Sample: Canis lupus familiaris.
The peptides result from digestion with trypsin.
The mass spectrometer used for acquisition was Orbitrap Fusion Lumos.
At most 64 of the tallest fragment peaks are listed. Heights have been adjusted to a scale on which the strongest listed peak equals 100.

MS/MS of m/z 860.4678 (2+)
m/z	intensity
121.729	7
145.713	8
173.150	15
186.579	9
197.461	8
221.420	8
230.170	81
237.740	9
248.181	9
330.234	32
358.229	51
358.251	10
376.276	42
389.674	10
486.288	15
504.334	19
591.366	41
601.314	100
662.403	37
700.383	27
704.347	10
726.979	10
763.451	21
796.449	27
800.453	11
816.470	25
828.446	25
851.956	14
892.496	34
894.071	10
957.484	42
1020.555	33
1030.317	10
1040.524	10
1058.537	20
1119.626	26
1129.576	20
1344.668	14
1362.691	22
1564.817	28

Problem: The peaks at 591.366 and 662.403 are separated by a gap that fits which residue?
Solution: The residue matching the gap of 71.037 is alanine (A), residue mass 71.037.

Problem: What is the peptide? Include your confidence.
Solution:
1) [+229.1629]-QQDVQETASQK[+229.1629] (near certain, 99%)

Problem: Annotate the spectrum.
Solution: 601.314 (b3); 230.170 (intact tag); 358.229 (b1); 376.276 (y1); 957.484 (b6); 591.366 (y3); 662.403 (y4); 892.496 (y6); 1020.555 (y7); 330.234 (a1); 700.383 (b4); 1119.626 (y8); 828.446 (b5); 763.451 (y5); 1129.576 (b8); 1058.537 (b7); 504.334 (y2); 486.288 (b2); 851.956 (p-NH3++); 1344.668 (b10); 1040.524 (b7-H2O)